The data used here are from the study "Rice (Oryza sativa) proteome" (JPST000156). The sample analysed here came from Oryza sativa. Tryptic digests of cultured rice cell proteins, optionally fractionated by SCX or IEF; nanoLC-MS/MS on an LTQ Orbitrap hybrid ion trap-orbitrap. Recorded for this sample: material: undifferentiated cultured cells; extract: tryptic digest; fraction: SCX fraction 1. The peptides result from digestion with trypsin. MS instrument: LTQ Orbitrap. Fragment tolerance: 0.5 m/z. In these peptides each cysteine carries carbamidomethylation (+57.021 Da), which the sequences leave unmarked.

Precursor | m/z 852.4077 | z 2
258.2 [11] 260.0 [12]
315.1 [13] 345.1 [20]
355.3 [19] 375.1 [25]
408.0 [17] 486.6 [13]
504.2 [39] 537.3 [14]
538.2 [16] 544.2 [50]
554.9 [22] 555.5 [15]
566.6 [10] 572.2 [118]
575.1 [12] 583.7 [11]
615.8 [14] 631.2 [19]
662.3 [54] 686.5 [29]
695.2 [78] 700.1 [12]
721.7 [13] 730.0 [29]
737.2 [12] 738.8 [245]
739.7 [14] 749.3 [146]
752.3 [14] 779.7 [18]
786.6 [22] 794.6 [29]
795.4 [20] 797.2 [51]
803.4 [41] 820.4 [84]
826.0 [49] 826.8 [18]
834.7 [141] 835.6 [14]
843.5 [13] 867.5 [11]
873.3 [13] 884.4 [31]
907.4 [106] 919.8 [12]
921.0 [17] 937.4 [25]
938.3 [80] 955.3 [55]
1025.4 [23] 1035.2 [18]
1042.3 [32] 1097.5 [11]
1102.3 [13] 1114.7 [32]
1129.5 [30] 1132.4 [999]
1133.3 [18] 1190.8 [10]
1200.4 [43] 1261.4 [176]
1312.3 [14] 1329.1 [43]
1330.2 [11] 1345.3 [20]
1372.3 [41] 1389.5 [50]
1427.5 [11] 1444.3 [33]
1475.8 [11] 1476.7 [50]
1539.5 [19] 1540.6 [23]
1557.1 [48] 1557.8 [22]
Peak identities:
  375.1 y3 +DLK
  504.2 y4 +E
  662.3 y6 +SA
  749.3 y7 +S
  820.4 y8 +A
  907.4 y9 +S
  1132.4 y11 +PQ
  1261.4 y12 +E
  1389.5 y13 +Q
  695.2 y13(2+)
  1476.7 y14 +S
  738.8 y14(2+)
  572.2 b5
  797.2 b7 +PQ
  884.4 b8 +S
  955.3 b9 +A
  1042.3 b10 +S
  1129.5 b11 +S
  1200.4 b12 +A
  1444.3 b14 +ED
  803.4 y8-NH3
  937.4 b9-H2O
  938.3 b9-NH3
  1025.4 b10-NH3
  1540.6 b15-NH3
  544.2 a5
  1133.3 y11 iso1
Likeliest peptide: NLSQEPQSASSAEDLK
Estimated confidence: near certain
Mods: none
Backbone bonds with an ion: 12 of 15
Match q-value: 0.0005
Protein match: Eukaryotic translation initiation factor 4G (Os07g0555200, B9FXV5)
Taxon: Oryza sativa
Neutral mass: 1702.801 Da